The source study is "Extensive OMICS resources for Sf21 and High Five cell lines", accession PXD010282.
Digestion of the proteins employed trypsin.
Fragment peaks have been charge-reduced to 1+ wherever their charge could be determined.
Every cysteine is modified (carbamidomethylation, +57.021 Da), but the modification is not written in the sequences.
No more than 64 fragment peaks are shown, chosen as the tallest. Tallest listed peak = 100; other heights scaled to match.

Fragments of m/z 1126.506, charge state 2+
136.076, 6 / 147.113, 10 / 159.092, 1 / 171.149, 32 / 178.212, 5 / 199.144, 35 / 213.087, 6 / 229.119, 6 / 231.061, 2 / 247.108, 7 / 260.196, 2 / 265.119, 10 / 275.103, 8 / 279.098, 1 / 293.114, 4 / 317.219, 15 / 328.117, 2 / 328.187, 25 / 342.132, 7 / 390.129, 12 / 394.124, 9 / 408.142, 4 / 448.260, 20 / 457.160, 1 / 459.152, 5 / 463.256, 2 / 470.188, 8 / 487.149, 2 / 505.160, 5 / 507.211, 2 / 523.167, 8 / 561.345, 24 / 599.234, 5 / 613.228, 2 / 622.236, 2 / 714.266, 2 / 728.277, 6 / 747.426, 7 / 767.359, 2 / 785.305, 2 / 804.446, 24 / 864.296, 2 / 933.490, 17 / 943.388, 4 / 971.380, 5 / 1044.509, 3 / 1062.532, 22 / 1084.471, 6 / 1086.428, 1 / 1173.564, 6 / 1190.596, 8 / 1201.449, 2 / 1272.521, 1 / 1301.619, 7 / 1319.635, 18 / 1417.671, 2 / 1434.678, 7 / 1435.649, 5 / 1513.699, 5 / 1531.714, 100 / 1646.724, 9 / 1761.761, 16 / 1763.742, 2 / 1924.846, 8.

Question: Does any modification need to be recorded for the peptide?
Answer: Nope.

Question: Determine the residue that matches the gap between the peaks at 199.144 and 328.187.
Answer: Peak-to-peak difference 129.043; matches glutamate (E), residue mass 129.043.

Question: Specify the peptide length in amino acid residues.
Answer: Length: 19 residues.

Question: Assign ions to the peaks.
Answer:
mz,ion
147.113,y1
260.196,y2
317.219,y3
448.260,y4
561.345,y5
747.426,y6
804.446,y7
933.490,y8
1062.532,y9
1190.596,y10
1319.635,y11
1531.714,y13
1761.761,y15
1924.846,y16
199.144,b2
328.187,b3
1173.564,y10-NH3
1301.619,y11-H2O
1513.699,y13-H2O
171.149,a2
213.087,int(DP)
229.119,int(VE)
231.061,int(DD)
265.119,int(EY-CO)
275.103,int(EY-H2O)
279.098,int(YD)
293.114,int(EY)
328.117,int(DDP)
342.132,int(PDE)
390.129,int(EYD-H2O)
394.124,int(YDD)
408.142,int(EYD)
457.160,int(DPDE)
470.188,int(PDEQ)
507.211,int(VEYD)
523.167,int(EYDD)
599.234,int(PDEQE)
728.277,int(PDEQEE)
136.076,imm Y
159.092,imm W

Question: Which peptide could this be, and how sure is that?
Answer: VVEYDDPDEQEEGWLMGIK
Chance of being right: 0.99

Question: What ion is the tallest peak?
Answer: Peak m/z 1531.714 -> y13: the last 13 residues (PDEQEEGWLMGIK), charge 1+.

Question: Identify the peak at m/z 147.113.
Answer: The peak at m/z 147.113 belongs to y1, i.e. the last residue (K), charge 1+.

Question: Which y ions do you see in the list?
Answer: y1, y2, y3, y4, y5, y6, y7, y8, y9, y10, y11, y13, y15 and y16.